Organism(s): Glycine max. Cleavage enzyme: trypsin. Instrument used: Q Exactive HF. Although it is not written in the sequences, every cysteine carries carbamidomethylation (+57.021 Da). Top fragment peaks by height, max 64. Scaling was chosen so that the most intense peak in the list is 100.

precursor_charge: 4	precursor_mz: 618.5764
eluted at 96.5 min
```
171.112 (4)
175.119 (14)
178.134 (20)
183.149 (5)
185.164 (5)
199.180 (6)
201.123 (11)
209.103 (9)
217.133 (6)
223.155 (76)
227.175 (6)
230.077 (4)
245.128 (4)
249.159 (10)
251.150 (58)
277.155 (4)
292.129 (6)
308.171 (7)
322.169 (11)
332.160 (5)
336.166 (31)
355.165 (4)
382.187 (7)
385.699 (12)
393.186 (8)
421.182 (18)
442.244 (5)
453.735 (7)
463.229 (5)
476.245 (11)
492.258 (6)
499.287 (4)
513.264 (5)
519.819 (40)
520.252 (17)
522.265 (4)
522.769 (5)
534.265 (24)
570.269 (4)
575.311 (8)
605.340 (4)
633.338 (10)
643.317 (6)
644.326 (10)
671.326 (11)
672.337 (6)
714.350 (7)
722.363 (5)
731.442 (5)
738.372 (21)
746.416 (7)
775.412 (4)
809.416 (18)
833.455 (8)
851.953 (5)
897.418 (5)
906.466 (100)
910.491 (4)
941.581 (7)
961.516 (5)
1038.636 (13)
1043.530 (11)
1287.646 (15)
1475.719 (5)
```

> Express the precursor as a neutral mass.
2470.276 Da, where the mass equals 4 times (m/z − 1.00728).

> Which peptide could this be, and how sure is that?
HIPDAHVIISTPFHPAYVTAER
Posterior probability: 99%

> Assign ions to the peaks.
| m/z | ion |
|---|---|
| 175.119 | y1 |
| 199.180 | internal II-CO |
| 201.123 | internal IS |
| 209.103 | internal AH |
| 217.133 | internal PF-CO |
| 223.155 | a2 |
| 227.175 | internal II |
| 245.128 | internal PF |
| 251.150 | b2 |
| 308.171 | internal AHV |
| 332.160 | internal PAY |
| 336.166 | b6 2+ |
| 382.187 | internal PFH |
| 385.699 | b7 2+ |
| 421.182 | internal PDAH |
| 442.244 | b8 2+ |
| 453.735 | y8 2+ |
| 463.229 | b4 |
| 476.245 | y4 |
| 513.264 | y9-H2O 2+ |
| 520.252 | internal PDAHV |
| 522.265 | y9 2+ |
| 522.769 | y9 2+ isotope |
| 534.265 | b5 |
| 575.311 | y5 |
| 633.338 | internal PDAHVI |
| 644.326 | y11 2+ |
| 671.326 | b6 |
| 738.372 | y6 |
| 809.416 | y7 |
| 906.466 | y8 |
| 1043.530 | y9 |
| 1287.646 | y11 |
| 1475.719 | y13 |

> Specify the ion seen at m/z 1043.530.
The m/z 1043.530 peak is y9, meaning the last 9 residues (HPAYVTAER), charge 1+.

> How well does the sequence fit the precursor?
That is an error of +0.3 ppm, since the calculated m/z is 618.5762.

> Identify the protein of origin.
Formate dehydrogenase, mitochondrial (LOC100797606, I1N5S0), residues 97 to 118; the same sequence is also encoded elsewhere (other genes: 2).